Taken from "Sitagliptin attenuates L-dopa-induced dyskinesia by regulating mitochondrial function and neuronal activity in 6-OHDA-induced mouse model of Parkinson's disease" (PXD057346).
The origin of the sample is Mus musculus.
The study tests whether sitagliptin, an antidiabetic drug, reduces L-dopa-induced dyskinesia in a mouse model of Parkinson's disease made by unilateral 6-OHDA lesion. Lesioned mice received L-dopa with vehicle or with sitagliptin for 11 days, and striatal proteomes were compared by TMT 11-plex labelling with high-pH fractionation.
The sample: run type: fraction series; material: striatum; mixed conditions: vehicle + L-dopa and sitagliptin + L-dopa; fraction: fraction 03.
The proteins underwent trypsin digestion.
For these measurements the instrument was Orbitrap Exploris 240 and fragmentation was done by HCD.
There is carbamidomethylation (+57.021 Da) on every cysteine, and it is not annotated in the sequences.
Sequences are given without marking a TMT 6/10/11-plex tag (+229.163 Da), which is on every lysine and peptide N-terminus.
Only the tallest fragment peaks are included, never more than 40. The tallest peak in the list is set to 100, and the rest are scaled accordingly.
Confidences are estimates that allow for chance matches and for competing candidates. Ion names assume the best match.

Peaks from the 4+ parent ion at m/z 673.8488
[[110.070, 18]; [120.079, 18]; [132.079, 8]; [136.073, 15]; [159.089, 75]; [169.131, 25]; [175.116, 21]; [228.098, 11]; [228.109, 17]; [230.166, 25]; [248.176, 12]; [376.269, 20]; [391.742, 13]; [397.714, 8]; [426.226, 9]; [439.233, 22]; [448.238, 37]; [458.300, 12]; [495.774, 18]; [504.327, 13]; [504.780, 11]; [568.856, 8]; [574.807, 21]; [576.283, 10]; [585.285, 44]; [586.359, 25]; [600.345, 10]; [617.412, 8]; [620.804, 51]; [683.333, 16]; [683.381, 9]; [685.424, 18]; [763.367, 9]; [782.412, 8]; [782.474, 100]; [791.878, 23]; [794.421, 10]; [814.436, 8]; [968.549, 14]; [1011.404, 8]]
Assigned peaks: nothing assigned
Rank 1: unknown
Neutral mass: 2691.366 Da